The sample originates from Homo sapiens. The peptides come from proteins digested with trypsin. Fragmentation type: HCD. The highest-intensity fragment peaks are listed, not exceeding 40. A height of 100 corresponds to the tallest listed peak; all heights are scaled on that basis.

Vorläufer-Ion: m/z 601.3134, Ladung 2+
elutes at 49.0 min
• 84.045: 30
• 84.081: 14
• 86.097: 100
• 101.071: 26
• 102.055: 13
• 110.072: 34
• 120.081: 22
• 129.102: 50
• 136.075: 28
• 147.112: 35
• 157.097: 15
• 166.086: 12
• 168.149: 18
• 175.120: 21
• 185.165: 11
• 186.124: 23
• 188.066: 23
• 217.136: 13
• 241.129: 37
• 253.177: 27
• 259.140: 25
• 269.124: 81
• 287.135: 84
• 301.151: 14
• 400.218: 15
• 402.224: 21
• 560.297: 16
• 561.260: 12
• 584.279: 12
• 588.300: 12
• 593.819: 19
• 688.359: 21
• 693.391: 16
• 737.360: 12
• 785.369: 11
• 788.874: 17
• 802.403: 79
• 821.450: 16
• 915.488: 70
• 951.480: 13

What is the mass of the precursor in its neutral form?
Computed: 1200.612 Da. Method: (m/z − 1.00728) × 2.

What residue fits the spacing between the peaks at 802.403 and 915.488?
The residue mass of leucine or isoleucine (L/I) is 113.084, which matches the gap of 113.085.

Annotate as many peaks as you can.
| m/z | ion |
|---|---|
| 84.05 | Imm-Q-NH3 |
| 84.08 | Imm-K-NH3 |
| 86.10 | Imm-L/I |
| 101.07 | Imm-Q |
| 129.10 | y1-H2O+ |
| 147.11 | y1+ |
| 188.07 | b2+ |
| 259.14 | a3+ |
| 269.12 | b3-H2O+ |
| 287.14 | b3+ |
| 400.22 | b4+ |
| 560.30 | y5+ |
| 688.36 | y6+ |
| 785.37 | y7-NH3+ |
| 802.40 | y7+ |
| 915.49 | y8+ |

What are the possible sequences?
[+43.0058]-GSVINQNDLAK, 99%

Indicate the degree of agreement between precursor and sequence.
Theoretical m/z = 601.3122, thus error = +2.0 ppm.